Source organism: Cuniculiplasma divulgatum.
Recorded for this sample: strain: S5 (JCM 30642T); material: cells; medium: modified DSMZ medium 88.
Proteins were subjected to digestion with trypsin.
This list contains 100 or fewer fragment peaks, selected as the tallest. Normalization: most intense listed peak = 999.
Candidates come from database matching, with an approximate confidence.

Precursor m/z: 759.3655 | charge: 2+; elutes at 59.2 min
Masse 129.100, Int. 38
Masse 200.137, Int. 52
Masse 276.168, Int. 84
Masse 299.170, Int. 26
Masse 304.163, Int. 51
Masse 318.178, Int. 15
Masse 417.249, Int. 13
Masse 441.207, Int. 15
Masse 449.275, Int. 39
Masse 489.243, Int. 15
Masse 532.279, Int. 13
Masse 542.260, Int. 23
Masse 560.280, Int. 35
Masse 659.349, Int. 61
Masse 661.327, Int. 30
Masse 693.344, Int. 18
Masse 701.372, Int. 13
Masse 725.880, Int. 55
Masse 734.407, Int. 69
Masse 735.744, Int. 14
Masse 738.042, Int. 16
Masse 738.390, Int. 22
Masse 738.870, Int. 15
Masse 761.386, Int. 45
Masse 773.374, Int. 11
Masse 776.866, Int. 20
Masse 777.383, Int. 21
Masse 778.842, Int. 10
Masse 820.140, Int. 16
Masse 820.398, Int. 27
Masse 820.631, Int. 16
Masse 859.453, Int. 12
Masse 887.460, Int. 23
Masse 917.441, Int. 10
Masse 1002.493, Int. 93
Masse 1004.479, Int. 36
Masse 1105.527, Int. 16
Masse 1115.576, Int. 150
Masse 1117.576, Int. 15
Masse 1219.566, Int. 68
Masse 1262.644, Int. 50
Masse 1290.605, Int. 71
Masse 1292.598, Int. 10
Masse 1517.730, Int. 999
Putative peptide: NLANTSDFITHIDG
Conf.: probable
Chemical formula: C65H100N18O24 | Precursor error: +0.4 ppm | Share of listed intensity explained: 54% | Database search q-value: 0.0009 | From protein: 2-oxoglutarate synthase subunit KorA (CPM_1378, A0A1N5VI61) | Location: 413-426 | Taxon: Cuniculiplasma divulgatum | Order not shown by the fragments: N1-L2, D7-I9, H11-G14
Peaks accounted for: prec at 1517.730, y12 at 1290.605, y11 at 1219.566, a2 at 200.137, y9 at 1004.479, b3 at 299.170, y5 at 542.260, y13-H2O^2 at 693.344, y10 at 1105.527, y4 at 441.207, y8 at 917.441